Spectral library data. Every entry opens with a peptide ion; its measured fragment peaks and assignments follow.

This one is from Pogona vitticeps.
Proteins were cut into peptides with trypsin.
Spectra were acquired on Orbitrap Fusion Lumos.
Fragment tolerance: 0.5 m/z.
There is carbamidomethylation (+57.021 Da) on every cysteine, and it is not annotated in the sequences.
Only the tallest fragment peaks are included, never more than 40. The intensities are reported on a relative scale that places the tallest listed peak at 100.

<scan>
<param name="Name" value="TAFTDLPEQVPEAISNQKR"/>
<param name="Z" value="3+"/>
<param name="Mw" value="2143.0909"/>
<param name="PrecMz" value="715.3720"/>
<masses>173.04 355.23 454.30 522.02 632.55 649.40 676.12 680.44 682.41 689.43 697.09 705.85 709.11 720.34 739.51 748.43 749.09 786.29 793.44 798.67 805.18 812.69 816.59 820.15 835.15 862.69 875.51 913.22 942.71 945.56 950.37 957.80 963.46 979.57 986.70 999.32 1042.57 1072.56 1141.68 1495.84</masses>
<heights>10 15 12 19 12 8 9 9 12 10 11 11 17 8 10 38 42 11 9 12 22 8 13 14 9 20 8 25 14 11 9 15 8 9 15 8 100 10 13 8</heights>
<label>"b2+" "" "" "y9++" "y5+" "b6+" "" "" "" "" "" "" "" "" "y13-H2O++" "y13++" "" "" "" "" "y14++" "" "y7+" "" "" "y15++" "b8+" "y16++" "" "y8+" "" "" "" "" "y17++" "" "y9+" "" "y10+" "y13+"</label>
</scan>
How sure: 99%

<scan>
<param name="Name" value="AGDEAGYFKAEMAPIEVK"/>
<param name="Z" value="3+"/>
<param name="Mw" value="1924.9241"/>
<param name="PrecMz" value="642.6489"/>
<masses>244.21 529.11 549.70 558.52 574.27 577.66 585.41 588.14 607.56 621.99 625.36 632.13 656.55 688.19 693.37 708.56 713.54 716.11 718.60 732.57 741.77 752.12 769.08 777.54 783.58 787.52 824.38 833.50 840.59 849.51 857.48 861.61 897.35 899.59 916.48 928.14 982.54 987.57 1062.05 1111.73</masses>
<heights>38 19 19 19 33 34 42 33 31 23 31 24 22 31 24 32 37 20 21 21 100 24 23 82 24 32 21 19 36 22 21 25 20 38 31 61 22 58 22 21</heights>
<label>"b3+" "" "" "y10++" "" "" "y5+" "" "" "" "" "y11++" "y6+" "" "" "" "y12++" "" "" "" "y13++" "" "" "y14++" "" "y7+" "" "" "" "" "" "" "" "y16++" "y8+" "y17++" "" "y9+" "" ""</label>
</scan>
How sure: 99%